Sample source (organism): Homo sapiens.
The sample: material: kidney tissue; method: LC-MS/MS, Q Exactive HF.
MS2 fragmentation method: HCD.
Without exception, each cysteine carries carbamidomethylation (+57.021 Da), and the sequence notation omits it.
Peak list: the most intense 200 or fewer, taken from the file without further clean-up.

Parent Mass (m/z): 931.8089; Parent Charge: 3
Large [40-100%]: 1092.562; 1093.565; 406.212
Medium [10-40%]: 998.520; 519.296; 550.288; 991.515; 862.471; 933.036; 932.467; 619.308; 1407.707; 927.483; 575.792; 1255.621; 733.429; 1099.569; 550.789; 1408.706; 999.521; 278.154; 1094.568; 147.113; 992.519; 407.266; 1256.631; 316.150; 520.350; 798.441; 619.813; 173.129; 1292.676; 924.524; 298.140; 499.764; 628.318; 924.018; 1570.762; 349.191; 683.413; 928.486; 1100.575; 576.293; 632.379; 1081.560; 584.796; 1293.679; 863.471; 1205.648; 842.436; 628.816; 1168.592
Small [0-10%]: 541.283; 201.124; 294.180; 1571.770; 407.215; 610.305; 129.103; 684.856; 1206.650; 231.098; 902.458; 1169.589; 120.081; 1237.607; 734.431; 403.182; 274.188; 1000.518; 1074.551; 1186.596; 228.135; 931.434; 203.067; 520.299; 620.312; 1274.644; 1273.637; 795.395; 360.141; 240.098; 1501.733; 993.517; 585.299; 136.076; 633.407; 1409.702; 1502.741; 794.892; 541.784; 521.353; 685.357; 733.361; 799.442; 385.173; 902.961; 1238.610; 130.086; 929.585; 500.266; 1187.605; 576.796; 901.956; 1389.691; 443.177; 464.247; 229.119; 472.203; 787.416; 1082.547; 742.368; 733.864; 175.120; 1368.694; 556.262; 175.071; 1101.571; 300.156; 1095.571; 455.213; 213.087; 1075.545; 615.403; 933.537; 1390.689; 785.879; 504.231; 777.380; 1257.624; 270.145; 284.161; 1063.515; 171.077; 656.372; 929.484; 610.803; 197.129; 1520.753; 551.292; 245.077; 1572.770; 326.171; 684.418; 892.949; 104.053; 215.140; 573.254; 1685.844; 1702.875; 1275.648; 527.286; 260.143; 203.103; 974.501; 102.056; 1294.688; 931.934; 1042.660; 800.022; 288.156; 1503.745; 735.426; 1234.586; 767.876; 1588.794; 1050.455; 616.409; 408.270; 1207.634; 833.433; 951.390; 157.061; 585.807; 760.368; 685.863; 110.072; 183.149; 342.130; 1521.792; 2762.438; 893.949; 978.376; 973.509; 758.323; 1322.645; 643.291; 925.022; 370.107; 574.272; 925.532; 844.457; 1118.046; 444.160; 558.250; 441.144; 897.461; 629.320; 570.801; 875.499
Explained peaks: 1092.562 -> y10, 1093.565 -> y10 M+1, 406.212 -> y4, 998.520 -> b9, 519.296 -> y5, 991.515 -> y9, 862.471 -> y8, 1407.707 -> y13, 927.483 -> b8, 1255.621 -> b12-18, 733.429 -> y7, 1099.569 -> b10, 1408.706 -> y13 M+1, 999.521 -> b9 M+1, 278.154 -> y2, 1094.568 -> y10 M+2, 147.113 -> y1, 992.519 -> y9 M+1, 407.266 -> b4, 1256.631 -> b12-18 M+1, 316.150 -> SLD internal, 520.350 -> b5, 798.441 -> b7, 173.129 -> SL-28 internal, 1292.676 -> y12, 298.140 -> SLD-18 internal, 1570.762 -> b15-18, 349.191 -> y3, 683.413 -> b6, 928.486 -> b8 M+1, 1100.575 -> b10 M+1, 632.379 -> y6, 1081.560 -> b10-18, 1293.679 -> y12 M+1, 863.471 -> y8 M+1, 1205.648 -> y11, 1168.592 -> b11-18, 201.124 -> SL internal, 294.180 -> b3, 1571.770 -> b15-18 M+1, 407.215 -> y4 M+1, 129.103 -> y1-18, 1206.650 -> y11 M+1, 231.098 -> TE internal, 1169.589 -> b11-18 M+1, 734.431 -> y7 M+1, 403.182 -> SSLD internal, 1000.518 -> b9 M+2, 1074.551 -> y10-18, 1186.596 -> b11, 203.067 -> DS internal, 520.299 -> y5 M+1, 1274.644 -> b12 M+1, 1273.637 -> b12, 360.141 -> TEE internal, 1501.733 -> b14, 993.517 -> y9 M+2, 136.076 -> immonium Y, 1409.702 -> y13 M+2, 1502.741 -> b14 M+1, 521.353 -> b5 M+1, 799.442 -> b7 M+1, 130.086 -> y1-17, 1187.605 -> b11 M+1, 1389.691 -> y13-18, 229.119 -> LD internal, 1368.694 -> b13-18, 175.071 -> SS internal, 1101.571 -> b10 M+2, 1095.571 -> y10 M+3, 213.087 -> TE-18 internal, 1075.545 -> y10-18 M+1, 1390.689 -> y13-18 M+1, 1257.624 -> b12-18 M+2, 270.145 -> SSL-18 internal, 929.484 -> b8 M+2, 197.129 -> PV internal, 245.077 -> DE internal, 1572.770 -> b15-18 M+2, 684.418 -> b6 M+1, 104.053 -> immonium M, 215.140 -> IT internal, 1275.648 -> b12 M+2, 260.143 -> y2-18, 203.103 -> TE-28 internal, 102.056 -> immonium E, 1294.688 -> y12 M+2, 288.156 -> SSL internal, 1503.745 -> b14 M+2, 408.270 -> b4 M+1, 157.061 -> SS-18 internal, 342.130 -> TEE-18 internal, 973.509 -> y9-18, 844.457 -> y8-18
Possible peptides:
1. PPVILYDEATSSLDSITEETILGAMK | 0.99
Mods: none
Formula: C123H201N27O44S
Calculated monoisotopic mass: 2792.4041 Da
Bonds covered: 23 of 25
From protein: Iron-sulfur clusters transporter ABCB7, mitochondrial (ABCB7, O75027)
Taxon: Homo sapiens
Order not fixed by the main ion series: P1-V3